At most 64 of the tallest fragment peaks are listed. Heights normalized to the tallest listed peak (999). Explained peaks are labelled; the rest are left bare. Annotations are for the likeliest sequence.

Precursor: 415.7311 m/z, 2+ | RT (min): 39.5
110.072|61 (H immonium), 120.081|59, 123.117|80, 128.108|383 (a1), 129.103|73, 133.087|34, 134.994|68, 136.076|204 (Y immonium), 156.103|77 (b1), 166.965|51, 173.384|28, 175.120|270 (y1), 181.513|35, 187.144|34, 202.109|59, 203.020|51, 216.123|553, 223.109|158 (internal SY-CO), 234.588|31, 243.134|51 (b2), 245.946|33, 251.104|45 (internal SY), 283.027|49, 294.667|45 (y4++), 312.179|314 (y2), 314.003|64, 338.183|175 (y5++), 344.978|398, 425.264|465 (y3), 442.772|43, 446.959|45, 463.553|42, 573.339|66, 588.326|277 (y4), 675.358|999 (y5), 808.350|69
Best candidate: [Acetyl]-LSYIHR
P(correct): 98%
Modified residues: acetylation on the N-terminus
Calculated mass: 829.4446 Da
Precursor mass error: +3.6 ppm
Protein match: Leucine-rich repeat neuronal protein 1 (LRRN1, Q6UXK5)
Precursor neutral mass: 829.448 Da

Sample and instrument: Sample source (organism): Homo sapiens. Proteolytic enzyme: trypsin. Fragmentation: HCD.